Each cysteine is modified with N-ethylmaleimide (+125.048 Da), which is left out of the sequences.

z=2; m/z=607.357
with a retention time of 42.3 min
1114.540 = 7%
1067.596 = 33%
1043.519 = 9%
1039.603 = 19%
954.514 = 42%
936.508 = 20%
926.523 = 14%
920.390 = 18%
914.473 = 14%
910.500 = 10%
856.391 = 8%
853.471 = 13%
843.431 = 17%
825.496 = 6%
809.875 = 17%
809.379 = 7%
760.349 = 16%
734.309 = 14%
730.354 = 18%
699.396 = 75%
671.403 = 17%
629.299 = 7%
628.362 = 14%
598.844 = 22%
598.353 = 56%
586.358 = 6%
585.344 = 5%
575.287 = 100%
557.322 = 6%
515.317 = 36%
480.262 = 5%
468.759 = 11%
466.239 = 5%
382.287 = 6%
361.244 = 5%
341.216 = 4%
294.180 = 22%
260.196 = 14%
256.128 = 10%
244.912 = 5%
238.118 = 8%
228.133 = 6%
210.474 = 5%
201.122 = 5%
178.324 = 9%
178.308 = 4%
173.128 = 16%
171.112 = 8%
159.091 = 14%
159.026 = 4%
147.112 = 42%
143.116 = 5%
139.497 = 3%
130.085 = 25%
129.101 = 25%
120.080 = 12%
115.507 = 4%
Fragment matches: [(147.11, "y(1) +K"), (260.20, "y(2) +I"), (361.24, "y(3) +T"), (515.32, "y(5) +PG"), (586.36, "y(6) +A"), (557.32, "b(5)"), (628.36, "b(6) +A"), (699.40, "b(7) +A"), (853.47, "b(9) +PG"), (954.51, "b(10) +T"), (1067.60, "b(11) +I"), (129.10, "y(1)-H2O"), (130.09, "y(1)-NH3"), (1039.60, "y(11)-H2O"), (936.51, "b(10)-H2O"), (468.76, "b(10)-H2O²⁺"), (671.40, "a(7)"), (926.52, "a(10)"), (598.35, "precursor-H2O²⁺"), (598.84, "precursor-NH3²⁺"), (238.12, "int. PGT-H2O"), (256.13, "int. PGT")]
Suggested sequence: RGMVIAAPGTIK (confidence 0.99)
Monoisotopic mass: 1212.7013 Da
Order not shown by the fragments: R1-I5, P8-G9

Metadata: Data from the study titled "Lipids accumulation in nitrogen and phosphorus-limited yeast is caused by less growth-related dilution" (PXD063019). Species listed for the study: Yarrowia lipolytica and Rhodotorula toruloides. Experimental condition: strain: IFO0880; material: cells; method: label-free data-dependent acquisition, Orbitrap Fusion Lumos. Protease used: trypsin. Which fragmentation method? HCD.